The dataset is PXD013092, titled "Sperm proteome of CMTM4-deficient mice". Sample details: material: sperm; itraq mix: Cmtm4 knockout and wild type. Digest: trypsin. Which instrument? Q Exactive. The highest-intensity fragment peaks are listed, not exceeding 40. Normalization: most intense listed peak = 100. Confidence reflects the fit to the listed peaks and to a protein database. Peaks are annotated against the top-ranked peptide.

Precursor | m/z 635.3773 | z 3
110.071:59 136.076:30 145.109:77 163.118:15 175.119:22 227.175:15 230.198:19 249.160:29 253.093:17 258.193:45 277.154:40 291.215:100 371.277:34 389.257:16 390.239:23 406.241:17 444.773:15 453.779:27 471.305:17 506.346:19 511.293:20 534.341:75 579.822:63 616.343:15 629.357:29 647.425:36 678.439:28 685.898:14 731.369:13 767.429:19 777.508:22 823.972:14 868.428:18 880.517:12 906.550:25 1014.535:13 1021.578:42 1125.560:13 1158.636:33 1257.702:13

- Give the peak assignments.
  291.22 is y1 +K(itraq4) | 406.24 is y2 +D | 678.44 is y3 +K(itraq4) | 777.51 is y4 +V | 389.26 is y4++ | 906.55 is y5 +E | 453.78 is y5++ | 1021.58 is y6 +D | 511.29 is y6++ | 1158.64 is y7 +H | 579.82 is y7++ | 1257.70 is y8 +V | 629.36 is y8++ | 685.90 is y9++ +I | 767.43 is y10++ +Y | 823.97 is y11++ +I | 258.19 is b1 +(itraq4)-I | 371.28 is b2 +I | 534.34 is b3 +Y | 647.43 is b4 +I | 444.77 is y5-H2O++ | 230.20 is a1 | 506.35 is a3 | 249.16 is int(IY-CO) | 253.09 is int(HD) | 277.15 is int(IY) | 390.24 is int(IYI) | 616.34 is int(DEVK(itraq4)) | 110.07 is imm(H) | 136.08 is imm(Y) | 145.11 is whole tag

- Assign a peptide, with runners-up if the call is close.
  (itraq4)-IIYIVHDEVK(itraq4)DK(itraq4)
How sure: confident, 99%

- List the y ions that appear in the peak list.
  y1, y2, y3, y4, y5, y6, y7, y8, y9, y10 and y11.

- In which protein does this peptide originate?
  Proteasome subunit alpha type-3 (Psma3, O70435), residues 197 to 208.

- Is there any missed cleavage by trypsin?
  Missed sites: 1, after K10.

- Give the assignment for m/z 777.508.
  The signal at m/z 777.508 corresponds to y4, namely the last 4 residues (VKDK), charge 1+.